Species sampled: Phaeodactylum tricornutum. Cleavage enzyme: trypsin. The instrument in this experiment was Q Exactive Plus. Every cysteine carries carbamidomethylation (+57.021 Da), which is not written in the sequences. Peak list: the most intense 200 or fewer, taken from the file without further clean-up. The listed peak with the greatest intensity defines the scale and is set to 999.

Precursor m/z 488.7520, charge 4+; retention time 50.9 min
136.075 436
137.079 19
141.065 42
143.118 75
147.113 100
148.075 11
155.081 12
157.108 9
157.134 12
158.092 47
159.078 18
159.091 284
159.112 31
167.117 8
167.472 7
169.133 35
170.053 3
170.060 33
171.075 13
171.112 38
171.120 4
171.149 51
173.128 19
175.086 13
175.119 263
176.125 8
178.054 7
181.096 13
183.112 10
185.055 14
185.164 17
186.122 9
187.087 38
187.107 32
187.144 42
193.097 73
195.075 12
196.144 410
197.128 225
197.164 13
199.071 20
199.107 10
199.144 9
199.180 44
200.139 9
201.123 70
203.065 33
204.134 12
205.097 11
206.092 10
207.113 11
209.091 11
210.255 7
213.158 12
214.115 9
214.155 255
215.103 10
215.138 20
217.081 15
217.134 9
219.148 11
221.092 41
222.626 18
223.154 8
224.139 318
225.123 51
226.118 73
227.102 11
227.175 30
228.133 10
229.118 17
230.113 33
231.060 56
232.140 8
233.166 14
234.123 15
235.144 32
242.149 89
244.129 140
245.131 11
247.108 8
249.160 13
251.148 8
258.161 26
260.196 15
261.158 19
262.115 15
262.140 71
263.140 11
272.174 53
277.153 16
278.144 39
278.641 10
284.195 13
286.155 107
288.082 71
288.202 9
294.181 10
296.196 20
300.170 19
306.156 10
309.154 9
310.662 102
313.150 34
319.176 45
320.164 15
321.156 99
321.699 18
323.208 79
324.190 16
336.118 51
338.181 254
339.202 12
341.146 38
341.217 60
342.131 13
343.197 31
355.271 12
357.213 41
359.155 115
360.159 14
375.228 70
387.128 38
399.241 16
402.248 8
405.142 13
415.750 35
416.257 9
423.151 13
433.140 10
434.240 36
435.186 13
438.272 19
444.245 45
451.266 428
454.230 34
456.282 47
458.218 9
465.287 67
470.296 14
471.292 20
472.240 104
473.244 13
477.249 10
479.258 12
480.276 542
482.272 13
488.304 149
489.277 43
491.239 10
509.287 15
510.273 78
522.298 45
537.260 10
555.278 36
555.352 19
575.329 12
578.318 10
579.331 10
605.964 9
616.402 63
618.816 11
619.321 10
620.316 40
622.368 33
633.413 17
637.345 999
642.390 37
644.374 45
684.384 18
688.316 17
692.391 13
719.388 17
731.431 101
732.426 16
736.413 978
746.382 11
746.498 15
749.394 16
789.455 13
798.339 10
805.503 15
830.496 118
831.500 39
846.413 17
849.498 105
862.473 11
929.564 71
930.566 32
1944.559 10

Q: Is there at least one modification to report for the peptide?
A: Negative.

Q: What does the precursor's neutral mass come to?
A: 1950.979 Da, calculated as (m/z − 1.00728) × 4.

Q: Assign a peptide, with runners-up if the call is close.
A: KDDLTDDGYVVDKILDK - 0.99

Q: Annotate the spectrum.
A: 136.08 = immonium Y | 137.08 = immonium Y 13C | 147.11 = y1 | 171.08 = b3-H2O(2+) | 226.12 = b2-H2O | 227.10 = b2-NH3 | 244.13 = b2 | 245.13 = b2 13C | 262.14 = y2 | 278.14 = b5-H2O(2+) | 341.15 = b3-H2O | 342.13 = b3-NH3 | 357.21 = y3-H2O | 359.16 = b3 | 360.16 = b3 13C | 375.23 = y3 | 415.75 = y7(2+) | 444.25 = a4 | 454.23 = b4-H2O | 456.28 = y8-H2O(2+) | 465.29 = y8(2+) | 470.30 = y4-H2O | 472.24 = b4 | 473.24 = b4 13C | 555.28 = b5-H2O | 575.33 = y10(2+) | 616.40 = y5 | 688.32 = b6 | 731.43 = y6 | 830.50 = y7 | 831.50 = y7 13C | 846.41 = y15-NH3(2+) | 929.56 = y8 | 930.57 = y8 13C

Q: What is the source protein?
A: 6-phosphogluconate dehydrogenase, decarboxylating (PTTT1_LOCUS53781, A0A8J9TGI3), residues 37 to 53.

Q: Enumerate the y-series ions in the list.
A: y1, y2, y3, y5, y6, y7, y8 and y10.

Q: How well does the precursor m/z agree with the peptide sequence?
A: Using the theoretical m/z of 488.7519, one obtains an error of +0.1 ppm.

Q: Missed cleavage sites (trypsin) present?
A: n = 2; after K1 and K13.